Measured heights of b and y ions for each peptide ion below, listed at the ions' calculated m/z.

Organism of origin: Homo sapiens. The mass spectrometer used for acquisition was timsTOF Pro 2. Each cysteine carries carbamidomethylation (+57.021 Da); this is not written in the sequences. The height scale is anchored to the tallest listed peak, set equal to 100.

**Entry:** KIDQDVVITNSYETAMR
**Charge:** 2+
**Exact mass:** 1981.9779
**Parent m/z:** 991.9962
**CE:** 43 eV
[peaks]
478.244;61.1 "y4"
485.272;17.3 "b4"
600.299;83.3 "b5"
699.367;100.0 "b6"
798.436;47.5 "b7"
857.382;79.0 "y7"
911.520;69.1 "b8"
1072.473;74.1 "y9"

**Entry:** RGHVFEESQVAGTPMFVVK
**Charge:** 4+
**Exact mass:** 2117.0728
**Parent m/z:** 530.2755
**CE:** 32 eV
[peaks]
246.181;23.2 "y2"
345.250;50.1 "y3"
351.189;37.6 "b3"
363.688;65.1 "b6++"
428.209;100.0 "b7++"
450.257;70.3 "b4"
471.725;39.2 "b8++"
475.262;33.8 "y9++"
492.318;14.4 "y4"
535.754;69.8 "b9++"
597.326;45.5 "b5"
623.359;13.9 "y5"
649.318;56.2 "b12++"
720.411;28.6 "y6"
726.368;32.7 "b6"
821.459;18.0 "y7"
855.411;31.3 "b7"
878.480;24.8 "y8"
942.443;15.8 "b8"
949.518;10.9 "y9"
1070.501;33.0 "b9"

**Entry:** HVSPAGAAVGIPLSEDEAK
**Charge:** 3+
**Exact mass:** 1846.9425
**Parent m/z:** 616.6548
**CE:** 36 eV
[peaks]
324.167;40.4 "b3"
347.193;28.0 "y3"
395.714;21.3 "b9++"
444.719;48.2 "y8++"
462.219;15.0 "y4"
492.257;19.7 "b5"
549.278;46.6 "b6"
591.262;8.5 "y5"
620.315;81.6 "b7"
678.294;34.3 "y6"
691.352;100.0 "b8"
790.421;32.5 "b9"
791.378;28.9 "y7"
847.442;95.1 "b10"
888.431;68.2 "y8"
960.526;17.5 "b11"
1001.515;14.4 "y9"
1058.536;16.4 "y10"
1157.605;16.4 "y11"

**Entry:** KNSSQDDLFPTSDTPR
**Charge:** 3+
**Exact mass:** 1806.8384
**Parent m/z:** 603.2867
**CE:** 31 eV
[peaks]
330.651;40.2 "b6++"
373.219;39.2 "y3"
387.193;54.0 "y7++"
388.164;21.0 "b7++"
417.209;35.6 "b4"
488.246;29.2 "y4"
518.241;46.0 "b9++"
545.268;22.9 "b5"
575.278;42.3 "y5"
632.296;22.9 "y11++"
660.295;29.0 "b6"
676.326;42.7 "y6"
773.379;100.0 "y7"
775.322;20.6 "b7"
888.406;45.6 "b8"
920.447;22.1 "y8"
1035.474;12.5 "b9"